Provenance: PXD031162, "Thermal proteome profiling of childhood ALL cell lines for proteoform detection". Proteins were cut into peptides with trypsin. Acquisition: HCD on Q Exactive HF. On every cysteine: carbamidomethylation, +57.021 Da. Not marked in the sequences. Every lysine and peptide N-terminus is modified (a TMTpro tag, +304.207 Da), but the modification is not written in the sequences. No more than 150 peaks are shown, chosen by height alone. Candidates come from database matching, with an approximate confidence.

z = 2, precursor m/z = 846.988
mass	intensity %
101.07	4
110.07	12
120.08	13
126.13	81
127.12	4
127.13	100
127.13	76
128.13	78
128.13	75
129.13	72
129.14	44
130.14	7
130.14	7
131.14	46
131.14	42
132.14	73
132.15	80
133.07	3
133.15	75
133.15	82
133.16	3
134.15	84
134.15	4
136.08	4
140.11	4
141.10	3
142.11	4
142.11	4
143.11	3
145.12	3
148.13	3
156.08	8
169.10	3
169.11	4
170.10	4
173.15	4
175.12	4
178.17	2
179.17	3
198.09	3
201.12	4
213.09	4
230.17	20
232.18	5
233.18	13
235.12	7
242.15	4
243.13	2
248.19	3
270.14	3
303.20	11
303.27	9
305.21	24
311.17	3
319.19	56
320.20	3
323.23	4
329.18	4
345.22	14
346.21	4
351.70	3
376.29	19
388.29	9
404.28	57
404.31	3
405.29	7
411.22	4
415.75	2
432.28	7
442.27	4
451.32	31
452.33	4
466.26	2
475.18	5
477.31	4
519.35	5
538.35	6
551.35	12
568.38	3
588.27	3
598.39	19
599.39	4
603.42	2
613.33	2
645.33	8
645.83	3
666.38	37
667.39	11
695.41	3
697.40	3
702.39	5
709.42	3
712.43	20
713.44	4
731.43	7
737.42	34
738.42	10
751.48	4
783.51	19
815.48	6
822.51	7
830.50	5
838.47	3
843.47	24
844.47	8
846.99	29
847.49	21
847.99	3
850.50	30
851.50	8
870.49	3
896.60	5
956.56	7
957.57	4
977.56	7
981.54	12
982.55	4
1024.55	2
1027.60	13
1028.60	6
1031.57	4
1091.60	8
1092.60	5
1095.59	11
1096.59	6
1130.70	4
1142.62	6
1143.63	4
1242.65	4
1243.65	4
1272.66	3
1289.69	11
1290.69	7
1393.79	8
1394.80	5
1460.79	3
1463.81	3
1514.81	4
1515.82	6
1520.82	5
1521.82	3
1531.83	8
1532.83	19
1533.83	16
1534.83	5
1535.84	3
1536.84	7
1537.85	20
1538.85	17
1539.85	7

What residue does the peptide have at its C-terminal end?
K = lysine.

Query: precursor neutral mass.
Evaluating 2 × (m/z − 1.00728) gives 1691.961 Da.

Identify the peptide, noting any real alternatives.
VFDAIMNFK
Certainty: 99%

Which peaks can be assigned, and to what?
  127.13 reporter ion
  134.15 reporter ion
  133.15 reporter ion
  126.13 reporter ion
  132.15 reporter ion
  128.13 reporter ion
  127.13 reporter ion
  128.13 reporter ion
  133.15 reporter ion
  132.14 reporter ion
  129.13 reporter ion
  404.28 b1
  131.14 reporter ion
  129.14 reporter ion
  131.14 reporter ion
  666.38 b3
  737.42 b4
  451.32 y1
  850.50 b5
  846.99 parent(2+)
  305.21 intact tag
  843.47 y4
  847.49 parent(2+) 13C
  712.43 y3
  376.29 a1
  598.39 y2
  1027.60 y6
  120.08 immonium F
  551.35 b2
  981.54 b6
  1095.59 b7
  667.39 b3 13C
  1289.69 y8
  738.42 b4 13C
  851.50 b5 13C
  844.47 y4 13C
  130.14 reporter ion
  1290.69 y8 13C
  405.29 b1 13C
  822.51 a5
  956.56 y5
  130.14 reporter ion
  1096.59 b7 13C
  1142.62 y7
  1028.60 y6 13C
  1242.65 b8
  599.39 y2 13C
  1143.63 y7 13C
  452.33 y1 13C
  1243.65 b8 13C
  982.55 b6 13C
  134.15 reporter ion
  713.44 y3 13C
  127.12 reporter ion
  957.57 y5 13C
  695.41 y3-NH3
  1272.66 y8-NH3
  838.47 parent-NH3(2+)
  133.16 reporter ion
  709.42 a4

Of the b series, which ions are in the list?
b1, b2, b3, b4, b5, b6, b7 and b8.

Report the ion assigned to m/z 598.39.
m/z 598.39 represents y2, namely the last 2 residues (FK), charge 1+.